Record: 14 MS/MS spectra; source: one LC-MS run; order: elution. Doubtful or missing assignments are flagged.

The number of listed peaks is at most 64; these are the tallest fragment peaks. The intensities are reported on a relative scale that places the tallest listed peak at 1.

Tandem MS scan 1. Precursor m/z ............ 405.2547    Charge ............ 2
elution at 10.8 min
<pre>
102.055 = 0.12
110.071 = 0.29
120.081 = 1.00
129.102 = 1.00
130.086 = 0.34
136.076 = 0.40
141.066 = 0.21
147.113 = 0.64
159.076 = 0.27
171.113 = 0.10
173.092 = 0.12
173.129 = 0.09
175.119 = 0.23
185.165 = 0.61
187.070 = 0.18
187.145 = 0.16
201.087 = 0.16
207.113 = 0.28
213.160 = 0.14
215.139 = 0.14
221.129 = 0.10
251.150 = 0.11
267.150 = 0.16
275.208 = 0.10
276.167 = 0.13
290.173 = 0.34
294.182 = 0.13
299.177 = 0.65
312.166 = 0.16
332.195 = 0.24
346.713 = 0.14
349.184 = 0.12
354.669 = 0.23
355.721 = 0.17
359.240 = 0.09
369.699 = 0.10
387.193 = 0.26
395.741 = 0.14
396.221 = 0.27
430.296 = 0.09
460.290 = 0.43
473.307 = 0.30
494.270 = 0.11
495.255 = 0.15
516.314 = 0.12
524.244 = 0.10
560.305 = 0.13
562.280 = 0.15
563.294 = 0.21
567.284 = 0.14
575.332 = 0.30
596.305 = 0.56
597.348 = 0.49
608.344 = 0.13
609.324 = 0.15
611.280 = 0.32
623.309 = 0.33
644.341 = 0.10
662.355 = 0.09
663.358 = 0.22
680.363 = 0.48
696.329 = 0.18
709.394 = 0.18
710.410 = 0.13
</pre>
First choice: unknown

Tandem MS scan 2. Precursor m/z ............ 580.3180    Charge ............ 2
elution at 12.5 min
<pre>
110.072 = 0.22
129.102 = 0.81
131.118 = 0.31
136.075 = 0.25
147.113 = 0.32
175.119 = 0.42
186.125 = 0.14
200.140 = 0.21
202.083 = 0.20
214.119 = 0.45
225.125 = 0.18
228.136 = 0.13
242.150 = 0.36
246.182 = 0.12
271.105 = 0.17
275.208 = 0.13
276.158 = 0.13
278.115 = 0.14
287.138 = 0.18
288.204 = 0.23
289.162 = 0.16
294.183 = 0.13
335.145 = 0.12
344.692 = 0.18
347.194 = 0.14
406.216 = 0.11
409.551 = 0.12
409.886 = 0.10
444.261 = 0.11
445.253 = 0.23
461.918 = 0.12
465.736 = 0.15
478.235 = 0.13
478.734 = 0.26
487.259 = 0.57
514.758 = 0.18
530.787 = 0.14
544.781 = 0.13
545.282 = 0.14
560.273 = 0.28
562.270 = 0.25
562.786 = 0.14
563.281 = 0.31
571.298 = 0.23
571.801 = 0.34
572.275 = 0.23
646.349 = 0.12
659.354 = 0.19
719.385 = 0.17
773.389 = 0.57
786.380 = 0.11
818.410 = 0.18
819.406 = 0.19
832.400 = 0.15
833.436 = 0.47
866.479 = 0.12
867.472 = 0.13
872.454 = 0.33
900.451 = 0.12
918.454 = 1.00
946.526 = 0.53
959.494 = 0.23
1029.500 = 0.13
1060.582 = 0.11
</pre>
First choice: VNLNSDEIKK
Estimated confidence: probable
Calculated monoisotopic mass: 1158.6245 Da
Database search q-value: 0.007
Protein: Kojibiose phosphorylase (Celly_2425, F0RHH6)
Position in protein: 533-542
Species: Cellulophaga lytica
What each peak is: y1-H2O = 129.102, y1 = 147.113, a2 = 186.125, b2 = 214.119, y2 = 275.208, y9++ = 530.787, parent-NH3++ = 571.801, y7 = 833.436, y8 = 946.526

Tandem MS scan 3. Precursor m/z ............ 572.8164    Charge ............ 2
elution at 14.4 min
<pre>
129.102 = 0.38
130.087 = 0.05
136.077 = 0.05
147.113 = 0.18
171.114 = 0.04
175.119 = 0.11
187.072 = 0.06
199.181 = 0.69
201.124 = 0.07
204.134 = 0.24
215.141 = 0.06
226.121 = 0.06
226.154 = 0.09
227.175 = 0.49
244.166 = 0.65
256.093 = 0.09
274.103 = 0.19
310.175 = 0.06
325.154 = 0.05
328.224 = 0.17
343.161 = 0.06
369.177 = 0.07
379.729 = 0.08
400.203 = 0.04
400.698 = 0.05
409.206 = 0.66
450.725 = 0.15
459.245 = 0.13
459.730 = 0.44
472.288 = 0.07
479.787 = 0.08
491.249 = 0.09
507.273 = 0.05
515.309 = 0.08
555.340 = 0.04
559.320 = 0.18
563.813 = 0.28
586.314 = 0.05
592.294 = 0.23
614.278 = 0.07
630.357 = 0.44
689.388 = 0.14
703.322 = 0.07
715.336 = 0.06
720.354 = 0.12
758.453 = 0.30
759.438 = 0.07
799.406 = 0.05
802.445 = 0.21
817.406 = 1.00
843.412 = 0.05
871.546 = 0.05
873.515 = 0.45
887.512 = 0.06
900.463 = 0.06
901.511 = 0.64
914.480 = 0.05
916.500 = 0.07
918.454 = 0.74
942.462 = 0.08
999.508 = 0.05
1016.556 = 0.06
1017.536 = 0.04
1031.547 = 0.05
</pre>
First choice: DASLKASPSLR
Estimated confidence: probable
Calculated monoisotopic mass: 1143.6248 Da
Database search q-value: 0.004
Protein: DNA-directed RNA polymerase subunit beta (rpoB, F0RA30)
Position in protein: 879-889
Species: Cellulophaga lytica
What each peak is: y1 = 175.119, b2 = 187.072, b3-H2O = 256.093, b3 = 274.103, b4-H2O = 369.177, y7++ = 379.729, y4 = 472.288, y9++ = 479.787, y10++ = 515.309, y5 = 559.320, parent-H2O++ = 563.813, b6 = 586.314, y6 = 630.357, y7 = 758.453, y8 = 871.546

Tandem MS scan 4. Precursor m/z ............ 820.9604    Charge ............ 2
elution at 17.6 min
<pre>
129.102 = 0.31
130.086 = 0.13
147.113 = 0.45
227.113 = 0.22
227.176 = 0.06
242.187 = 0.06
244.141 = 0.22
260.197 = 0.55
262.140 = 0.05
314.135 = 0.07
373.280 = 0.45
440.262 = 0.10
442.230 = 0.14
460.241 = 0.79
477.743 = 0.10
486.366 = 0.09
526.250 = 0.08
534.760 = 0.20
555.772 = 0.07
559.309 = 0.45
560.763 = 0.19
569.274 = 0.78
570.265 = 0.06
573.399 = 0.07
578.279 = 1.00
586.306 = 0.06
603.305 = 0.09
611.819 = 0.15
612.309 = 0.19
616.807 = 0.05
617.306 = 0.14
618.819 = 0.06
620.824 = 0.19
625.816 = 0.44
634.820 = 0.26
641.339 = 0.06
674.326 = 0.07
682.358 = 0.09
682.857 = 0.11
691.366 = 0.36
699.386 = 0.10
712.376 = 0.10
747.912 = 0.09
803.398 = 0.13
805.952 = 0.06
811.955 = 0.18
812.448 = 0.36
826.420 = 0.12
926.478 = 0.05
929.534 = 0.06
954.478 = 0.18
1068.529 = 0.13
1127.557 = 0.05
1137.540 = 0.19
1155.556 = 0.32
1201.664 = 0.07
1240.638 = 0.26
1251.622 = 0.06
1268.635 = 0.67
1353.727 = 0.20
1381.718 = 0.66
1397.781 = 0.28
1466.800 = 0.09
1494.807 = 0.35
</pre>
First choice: none found

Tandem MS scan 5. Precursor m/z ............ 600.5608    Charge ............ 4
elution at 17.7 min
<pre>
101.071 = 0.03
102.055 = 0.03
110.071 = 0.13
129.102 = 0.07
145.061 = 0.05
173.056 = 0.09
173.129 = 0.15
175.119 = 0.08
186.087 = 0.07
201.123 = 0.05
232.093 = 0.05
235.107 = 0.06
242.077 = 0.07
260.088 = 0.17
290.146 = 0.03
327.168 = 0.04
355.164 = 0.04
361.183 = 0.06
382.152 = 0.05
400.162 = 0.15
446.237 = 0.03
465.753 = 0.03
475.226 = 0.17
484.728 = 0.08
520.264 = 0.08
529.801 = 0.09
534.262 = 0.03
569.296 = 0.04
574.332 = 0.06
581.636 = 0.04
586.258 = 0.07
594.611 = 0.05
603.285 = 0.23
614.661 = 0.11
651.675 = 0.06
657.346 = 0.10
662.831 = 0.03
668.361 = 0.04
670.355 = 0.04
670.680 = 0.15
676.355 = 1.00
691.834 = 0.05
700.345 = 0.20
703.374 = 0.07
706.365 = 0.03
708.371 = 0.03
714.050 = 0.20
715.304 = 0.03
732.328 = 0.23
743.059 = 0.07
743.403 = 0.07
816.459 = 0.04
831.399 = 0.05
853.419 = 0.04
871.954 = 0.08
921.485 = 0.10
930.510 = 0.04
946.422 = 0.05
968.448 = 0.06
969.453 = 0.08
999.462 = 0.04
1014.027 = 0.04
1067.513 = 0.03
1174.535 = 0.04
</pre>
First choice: no reliable match
Seems to contain ions of: DFHPKVEDVEQNADR (3+, m/z 600.29): y1 = 175.119, y2 = 290.146, y3 = 361.183, b3 = 400.162, y4 = 475.226, y5 = 603.285, y6 = 732.328, y7 = 831.399, b7 = 853.419, y8 = 946.422, b8 = 968.448, b9 = 1067.513, y10 = 1174.535

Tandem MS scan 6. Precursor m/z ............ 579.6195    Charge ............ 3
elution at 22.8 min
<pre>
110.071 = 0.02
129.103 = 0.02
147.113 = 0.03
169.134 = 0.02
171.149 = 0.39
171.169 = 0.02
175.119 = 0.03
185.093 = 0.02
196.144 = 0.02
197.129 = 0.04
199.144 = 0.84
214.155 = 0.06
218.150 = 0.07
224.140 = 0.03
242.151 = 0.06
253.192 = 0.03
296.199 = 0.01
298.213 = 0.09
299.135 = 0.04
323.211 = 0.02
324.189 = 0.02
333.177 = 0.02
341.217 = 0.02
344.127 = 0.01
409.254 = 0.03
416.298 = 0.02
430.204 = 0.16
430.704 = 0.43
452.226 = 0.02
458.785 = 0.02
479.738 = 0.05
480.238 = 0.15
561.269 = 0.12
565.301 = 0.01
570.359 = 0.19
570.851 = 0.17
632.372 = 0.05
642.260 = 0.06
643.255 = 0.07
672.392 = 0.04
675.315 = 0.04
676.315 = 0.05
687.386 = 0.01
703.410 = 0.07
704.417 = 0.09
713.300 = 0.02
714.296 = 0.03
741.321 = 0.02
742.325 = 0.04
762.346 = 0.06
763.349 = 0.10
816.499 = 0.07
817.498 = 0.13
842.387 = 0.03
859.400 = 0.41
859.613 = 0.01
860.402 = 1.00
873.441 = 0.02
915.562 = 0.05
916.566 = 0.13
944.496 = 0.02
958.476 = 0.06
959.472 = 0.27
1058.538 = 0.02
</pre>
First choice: LSNHIFGGEYHSTFK
Estimated confidence: unlikely
What each peak is: imm(H) = 110.071, y1-H2O = 129.103, y1 = 147.113, b4 = 452.226, b5 = 565.301
Likely also present: VVVPSNPMDAK (2+, m/z 578.81): b2 = 199.144, y2 = 218.150, b3 = 298.213, y3 = 333.177, y5 = 561.269, y6 = 675.315, y7 = 762.346, y8 = 859.400

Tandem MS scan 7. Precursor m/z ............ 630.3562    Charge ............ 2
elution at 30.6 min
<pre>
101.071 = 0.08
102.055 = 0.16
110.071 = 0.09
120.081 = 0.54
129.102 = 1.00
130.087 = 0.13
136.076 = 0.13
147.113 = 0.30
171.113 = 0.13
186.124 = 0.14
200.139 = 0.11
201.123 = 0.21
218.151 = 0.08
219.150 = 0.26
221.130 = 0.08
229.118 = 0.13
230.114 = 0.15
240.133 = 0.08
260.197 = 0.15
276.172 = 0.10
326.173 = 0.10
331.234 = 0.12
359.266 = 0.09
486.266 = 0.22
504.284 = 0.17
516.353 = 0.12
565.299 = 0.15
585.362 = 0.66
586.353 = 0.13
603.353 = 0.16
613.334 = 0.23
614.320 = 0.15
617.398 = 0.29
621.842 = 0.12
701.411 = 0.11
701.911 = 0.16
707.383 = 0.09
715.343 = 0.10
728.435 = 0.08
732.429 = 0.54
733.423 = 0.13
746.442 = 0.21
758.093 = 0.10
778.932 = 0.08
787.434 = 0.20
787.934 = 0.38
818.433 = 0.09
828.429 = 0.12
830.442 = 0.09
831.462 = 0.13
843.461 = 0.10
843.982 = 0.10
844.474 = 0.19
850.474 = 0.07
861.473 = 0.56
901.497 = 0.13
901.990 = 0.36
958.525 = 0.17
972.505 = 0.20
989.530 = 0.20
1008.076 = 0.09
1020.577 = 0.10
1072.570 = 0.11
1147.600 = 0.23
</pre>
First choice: no peptide assigned
Seems to contain ions of: LGTQEFPEVLK (2+, m/z 630.85): y1 = 147.113, b2 = 171.113, y2 = 260.197, y3 = 359.266, y5 = 585.362, y6 = 732.429, y7 = 861.473, y8 = 989.530, y10 = 1147.600

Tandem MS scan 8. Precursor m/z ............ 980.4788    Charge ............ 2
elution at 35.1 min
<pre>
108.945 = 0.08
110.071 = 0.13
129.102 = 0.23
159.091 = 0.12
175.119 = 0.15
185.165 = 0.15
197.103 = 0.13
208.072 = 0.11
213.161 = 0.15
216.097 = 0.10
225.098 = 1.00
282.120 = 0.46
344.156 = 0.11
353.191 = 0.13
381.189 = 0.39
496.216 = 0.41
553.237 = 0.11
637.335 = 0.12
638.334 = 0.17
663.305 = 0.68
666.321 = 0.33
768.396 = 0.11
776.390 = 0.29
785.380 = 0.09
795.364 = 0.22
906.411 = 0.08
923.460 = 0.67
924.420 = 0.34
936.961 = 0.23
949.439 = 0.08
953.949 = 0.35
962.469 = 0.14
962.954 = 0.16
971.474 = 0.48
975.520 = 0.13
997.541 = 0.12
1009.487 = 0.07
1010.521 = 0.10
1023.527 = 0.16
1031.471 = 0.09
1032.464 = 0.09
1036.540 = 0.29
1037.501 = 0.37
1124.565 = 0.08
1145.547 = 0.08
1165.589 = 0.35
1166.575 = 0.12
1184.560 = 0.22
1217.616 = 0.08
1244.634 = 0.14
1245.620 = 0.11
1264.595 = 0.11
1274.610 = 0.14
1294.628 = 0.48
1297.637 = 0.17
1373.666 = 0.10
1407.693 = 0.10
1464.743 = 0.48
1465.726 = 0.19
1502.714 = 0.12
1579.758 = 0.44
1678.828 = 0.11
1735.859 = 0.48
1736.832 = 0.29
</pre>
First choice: no confident match

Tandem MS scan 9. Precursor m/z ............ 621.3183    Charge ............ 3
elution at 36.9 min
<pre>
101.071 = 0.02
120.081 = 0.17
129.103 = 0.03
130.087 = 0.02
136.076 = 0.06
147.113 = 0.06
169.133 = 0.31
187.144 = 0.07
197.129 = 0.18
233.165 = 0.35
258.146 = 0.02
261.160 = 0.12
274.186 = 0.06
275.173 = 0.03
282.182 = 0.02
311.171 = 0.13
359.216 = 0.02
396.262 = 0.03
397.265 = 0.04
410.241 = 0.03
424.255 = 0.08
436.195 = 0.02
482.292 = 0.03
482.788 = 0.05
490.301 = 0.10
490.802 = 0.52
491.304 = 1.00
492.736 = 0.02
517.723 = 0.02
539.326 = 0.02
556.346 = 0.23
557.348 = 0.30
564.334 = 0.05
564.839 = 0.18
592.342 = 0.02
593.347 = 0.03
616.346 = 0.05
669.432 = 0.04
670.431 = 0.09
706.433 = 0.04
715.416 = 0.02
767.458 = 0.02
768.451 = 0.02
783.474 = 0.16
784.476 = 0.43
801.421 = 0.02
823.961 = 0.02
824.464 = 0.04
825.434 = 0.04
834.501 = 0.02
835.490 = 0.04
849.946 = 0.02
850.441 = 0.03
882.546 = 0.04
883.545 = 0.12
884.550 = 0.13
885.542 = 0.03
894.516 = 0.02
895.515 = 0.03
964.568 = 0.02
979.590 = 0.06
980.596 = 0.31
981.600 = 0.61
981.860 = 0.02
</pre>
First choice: YPNFNHFNLVNLDVR
Estimated confidence: likely
What each peak is: imm(F) = 120.081, imm(Y) = 136.076, y2 = 274.186, y5 = 616.346, y6 = 715.416, y13++ = 801.421, y14++ = 849.946, y14++ iso1 = 850.441
Likely also present: IFPVNLPALQK (2+, m/z 620.38): y1 = 147.113, b2 = 261.160, y2 = 275.173, y5 = 556.346, y6 = 669.432, y7 = 783.474, y8 = 882.546

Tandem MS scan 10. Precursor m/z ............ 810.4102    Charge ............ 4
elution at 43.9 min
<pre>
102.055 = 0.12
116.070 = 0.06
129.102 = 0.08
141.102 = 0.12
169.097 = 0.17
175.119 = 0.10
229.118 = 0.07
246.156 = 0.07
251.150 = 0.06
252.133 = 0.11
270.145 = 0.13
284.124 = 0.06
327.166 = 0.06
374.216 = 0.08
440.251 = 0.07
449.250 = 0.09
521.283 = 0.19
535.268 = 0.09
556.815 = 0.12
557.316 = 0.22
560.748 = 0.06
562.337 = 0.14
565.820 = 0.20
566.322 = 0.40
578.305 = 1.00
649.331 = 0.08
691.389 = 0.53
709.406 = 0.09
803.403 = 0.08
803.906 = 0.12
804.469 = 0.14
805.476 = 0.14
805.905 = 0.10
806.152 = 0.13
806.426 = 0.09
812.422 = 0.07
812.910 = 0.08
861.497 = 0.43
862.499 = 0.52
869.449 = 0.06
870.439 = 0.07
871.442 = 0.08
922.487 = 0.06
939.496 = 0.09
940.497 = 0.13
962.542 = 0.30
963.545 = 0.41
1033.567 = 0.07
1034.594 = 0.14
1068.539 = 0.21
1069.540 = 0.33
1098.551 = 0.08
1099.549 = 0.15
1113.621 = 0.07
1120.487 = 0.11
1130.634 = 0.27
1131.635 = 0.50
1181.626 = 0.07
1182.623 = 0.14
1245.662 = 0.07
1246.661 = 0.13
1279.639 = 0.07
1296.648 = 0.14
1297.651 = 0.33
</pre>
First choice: unknown
Seems to contain ions of: TPHLIFTEEIDPATGLLGFQAR (3+, m/z 809.43): y1 = 175.119, y2 = 246.156, y3 = 374.216, b4 = 449.250, y4 = 521.283, b5 = 562.337, y5 = 578.305, y6 = 691.389, b6 = 709.406, y7 = 804.469, y8 = 861.497, b8 = 939.496, y9 = 962.542, b9 = 1068.539, y11 = 1130.634, b10 = 1181.626, y12 = 1245.662, b11 = 1296.648

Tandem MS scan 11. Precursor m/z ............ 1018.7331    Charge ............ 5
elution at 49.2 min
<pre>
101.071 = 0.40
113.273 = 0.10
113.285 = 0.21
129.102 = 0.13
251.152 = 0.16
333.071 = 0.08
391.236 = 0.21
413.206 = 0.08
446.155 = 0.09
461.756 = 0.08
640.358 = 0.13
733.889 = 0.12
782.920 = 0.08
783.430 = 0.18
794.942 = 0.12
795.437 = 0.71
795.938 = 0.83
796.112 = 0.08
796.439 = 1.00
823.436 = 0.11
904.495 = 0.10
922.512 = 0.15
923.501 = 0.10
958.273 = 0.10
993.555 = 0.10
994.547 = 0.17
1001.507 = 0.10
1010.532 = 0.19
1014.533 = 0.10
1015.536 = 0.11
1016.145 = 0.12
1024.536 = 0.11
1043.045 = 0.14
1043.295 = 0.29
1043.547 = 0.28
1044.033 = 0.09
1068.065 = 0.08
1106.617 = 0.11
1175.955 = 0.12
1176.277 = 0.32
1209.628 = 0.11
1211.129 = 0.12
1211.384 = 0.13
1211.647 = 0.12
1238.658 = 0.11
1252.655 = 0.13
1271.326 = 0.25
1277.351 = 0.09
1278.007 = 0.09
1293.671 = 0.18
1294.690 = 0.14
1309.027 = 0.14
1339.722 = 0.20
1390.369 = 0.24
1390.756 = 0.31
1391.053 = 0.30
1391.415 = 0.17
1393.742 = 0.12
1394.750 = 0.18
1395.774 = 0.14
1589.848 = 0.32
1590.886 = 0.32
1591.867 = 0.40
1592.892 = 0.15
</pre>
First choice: unassigned

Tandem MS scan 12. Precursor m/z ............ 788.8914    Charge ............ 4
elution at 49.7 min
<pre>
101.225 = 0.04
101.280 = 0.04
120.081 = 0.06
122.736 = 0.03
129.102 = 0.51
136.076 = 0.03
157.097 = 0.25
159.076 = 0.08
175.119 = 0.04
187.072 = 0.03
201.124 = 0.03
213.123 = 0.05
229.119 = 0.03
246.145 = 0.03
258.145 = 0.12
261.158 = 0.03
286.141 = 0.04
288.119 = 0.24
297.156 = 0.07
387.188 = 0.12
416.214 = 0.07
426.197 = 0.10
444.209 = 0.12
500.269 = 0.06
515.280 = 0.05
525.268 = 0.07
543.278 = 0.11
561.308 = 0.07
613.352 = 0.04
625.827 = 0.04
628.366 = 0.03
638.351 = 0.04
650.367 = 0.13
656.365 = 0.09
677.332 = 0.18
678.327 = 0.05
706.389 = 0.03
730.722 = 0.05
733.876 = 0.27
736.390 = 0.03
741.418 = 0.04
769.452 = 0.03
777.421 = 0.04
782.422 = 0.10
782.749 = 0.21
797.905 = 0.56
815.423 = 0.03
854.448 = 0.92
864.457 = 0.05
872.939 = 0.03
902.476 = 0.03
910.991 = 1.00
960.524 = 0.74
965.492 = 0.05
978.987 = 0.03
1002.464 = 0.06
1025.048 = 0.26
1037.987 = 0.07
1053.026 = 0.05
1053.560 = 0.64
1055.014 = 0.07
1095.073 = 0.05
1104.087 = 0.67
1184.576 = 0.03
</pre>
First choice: AHNLTEQLNDVTAHAEMQAITSAANFLGGK
Estimated confidence: possible
What each peak is: imm(F) = 120.081, y1-H2O = 129.102, y3 = 261.158, y7 = 706.389, y8 = 777.421, y9 = 864.457, y10 = 965.492, b18++ = 1002.464, b19++ = 1037.987

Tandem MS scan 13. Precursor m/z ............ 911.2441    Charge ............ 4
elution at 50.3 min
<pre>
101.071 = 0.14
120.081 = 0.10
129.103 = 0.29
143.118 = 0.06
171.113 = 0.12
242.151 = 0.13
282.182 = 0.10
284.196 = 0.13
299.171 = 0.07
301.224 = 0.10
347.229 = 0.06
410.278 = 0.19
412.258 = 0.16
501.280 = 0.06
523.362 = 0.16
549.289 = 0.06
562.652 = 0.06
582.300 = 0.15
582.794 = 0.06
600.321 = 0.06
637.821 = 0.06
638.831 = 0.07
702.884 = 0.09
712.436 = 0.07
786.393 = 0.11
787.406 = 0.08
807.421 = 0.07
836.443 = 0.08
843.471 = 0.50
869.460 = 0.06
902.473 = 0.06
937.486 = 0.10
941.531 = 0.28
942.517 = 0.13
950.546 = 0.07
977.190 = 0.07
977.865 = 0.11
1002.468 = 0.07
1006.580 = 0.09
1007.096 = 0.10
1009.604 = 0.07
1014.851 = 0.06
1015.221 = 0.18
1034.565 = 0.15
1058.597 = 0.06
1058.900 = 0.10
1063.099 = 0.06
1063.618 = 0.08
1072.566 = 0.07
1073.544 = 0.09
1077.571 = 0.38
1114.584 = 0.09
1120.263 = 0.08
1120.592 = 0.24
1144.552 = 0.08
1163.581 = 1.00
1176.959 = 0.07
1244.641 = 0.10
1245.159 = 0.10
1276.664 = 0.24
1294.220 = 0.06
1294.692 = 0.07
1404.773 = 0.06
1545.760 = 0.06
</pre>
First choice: unassigned

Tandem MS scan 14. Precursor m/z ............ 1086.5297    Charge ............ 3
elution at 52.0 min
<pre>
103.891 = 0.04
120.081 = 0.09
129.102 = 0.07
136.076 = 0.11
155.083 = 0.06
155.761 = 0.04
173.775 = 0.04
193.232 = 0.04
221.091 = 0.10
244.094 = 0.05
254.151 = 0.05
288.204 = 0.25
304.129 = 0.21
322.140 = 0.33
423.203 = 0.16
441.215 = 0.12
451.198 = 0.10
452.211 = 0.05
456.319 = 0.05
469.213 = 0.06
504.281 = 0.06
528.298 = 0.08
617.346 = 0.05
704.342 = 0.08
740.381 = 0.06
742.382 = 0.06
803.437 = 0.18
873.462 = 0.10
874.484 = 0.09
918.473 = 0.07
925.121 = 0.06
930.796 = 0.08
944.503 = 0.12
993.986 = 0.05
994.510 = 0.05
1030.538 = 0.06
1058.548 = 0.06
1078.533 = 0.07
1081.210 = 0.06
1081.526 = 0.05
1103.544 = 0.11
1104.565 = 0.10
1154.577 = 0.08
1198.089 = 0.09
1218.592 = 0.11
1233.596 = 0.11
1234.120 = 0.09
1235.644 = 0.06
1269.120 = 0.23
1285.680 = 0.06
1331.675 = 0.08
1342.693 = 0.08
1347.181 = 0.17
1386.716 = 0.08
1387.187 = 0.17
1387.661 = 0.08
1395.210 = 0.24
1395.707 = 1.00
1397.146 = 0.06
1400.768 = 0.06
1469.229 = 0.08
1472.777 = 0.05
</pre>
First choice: YGTFPGVAASWAINKESFLDNADWLTDLR
Estimated confidence: probable
Calculated monoisotopic mass: 3256.5829 Da
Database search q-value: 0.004
Protein: TonB-dependent receptor plug (Celly_1794, F0RBY3)
Position in protein: 636-664
Species: Cellulophaga lytica
What each peak is: imm(F) = 120.081, imm(Y) = 136.076, b2 = 221.091, PGV internal = 254.151, y2 = 288.204, b3-H2O = 304.129, b3 = 322.140, a4 = 441.215, b4-H2O = 451.198, b4 = 469.213, y4 = 504.281, b7-H2O = 704.342, y6 = 803.437, y7 = 918.473, y9 = 1103.544, y10 = 1218.592, y11 = 1331.675, y25-NH3++ = 1386.716, y25++ = 1395.210

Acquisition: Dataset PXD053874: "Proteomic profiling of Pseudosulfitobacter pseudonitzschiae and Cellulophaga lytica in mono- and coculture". The study covers Cellulophaga lytica and Pseudosulfitobacter pseudonitzschiae. Recorded for this sample: material: cells from agar colonies; medium: RMAR agar (1.2% agar). Digestion was done with trypsin. Fragment spectra were generated by HCD and measured on Orbitrap Exploris 480.